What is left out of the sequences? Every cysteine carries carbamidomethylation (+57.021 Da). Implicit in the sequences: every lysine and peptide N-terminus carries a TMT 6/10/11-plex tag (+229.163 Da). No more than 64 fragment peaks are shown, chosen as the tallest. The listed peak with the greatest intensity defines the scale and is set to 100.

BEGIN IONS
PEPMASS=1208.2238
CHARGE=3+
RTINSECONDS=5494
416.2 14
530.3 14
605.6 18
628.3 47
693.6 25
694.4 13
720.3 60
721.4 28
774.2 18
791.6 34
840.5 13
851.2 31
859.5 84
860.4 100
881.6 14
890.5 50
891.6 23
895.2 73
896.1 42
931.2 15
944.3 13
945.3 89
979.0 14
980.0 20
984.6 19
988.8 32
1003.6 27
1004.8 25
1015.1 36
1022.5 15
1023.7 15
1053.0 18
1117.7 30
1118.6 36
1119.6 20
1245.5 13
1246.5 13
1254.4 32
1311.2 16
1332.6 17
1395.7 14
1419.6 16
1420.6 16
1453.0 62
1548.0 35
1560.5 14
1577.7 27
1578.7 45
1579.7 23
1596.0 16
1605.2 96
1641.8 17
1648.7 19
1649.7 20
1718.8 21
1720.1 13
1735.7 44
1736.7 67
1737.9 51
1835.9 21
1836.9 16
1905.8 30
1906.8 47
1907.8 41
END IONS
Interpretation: IYVDAVIN[+0.9840]HMCGNAVSAGTSSTCGSYFNPGSR 55%; or IYVDAVINHMCGN[+0.9840]AVSAGTSSTCGSYFNPGSR 40%
Too few site-determining ions to place the modification firmly.
Precursor neutral mass: 3621.650 Da
Peak labels for the leading candidate: b13^2 (859.5), b14^2 (895.2), b4 (720.3), b6 (890.5), b9^2 (628.3), y17 (1735.7), b8 (1118.6), b5 (791.6), y19 (1905.8), b4+i (721.4), b7 (1003.6), y15 (1577.7), b6+i (891.6), b8+i (1119.6), y16+i (1649.7), y16 (1648.7), y9 (984.6), b11^2 (774.2), y12 (1332.6), y13+i (1420.6), b23-H2O^2 (1311.2), y13 (1419.6), y4 (416.2), y5 (530.3), b16-H2O^2 (979.0), y11 (1245.5), y11+i (1246.5), y7 (840.5)

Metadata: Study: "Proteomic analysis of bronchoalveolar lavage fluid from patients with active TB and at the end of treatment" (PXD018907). The sample under study is from Homo sapiens. Conditions of this sample: material: bronchoalveolar lavage fluid supernatant; mixed groups: active TB pretreatment and end of treatment in one TMT set; extract: albumin and IgG depleted, C18 StageTip fractionated peptides; fraction: fraction 8. The proteins had been digested by trypsin. Peptides were fragmented with CID and the spectra were recorded on Orbitrap Fusion Lumos. The fragment scans are low resolution (about ±0.5 m/z).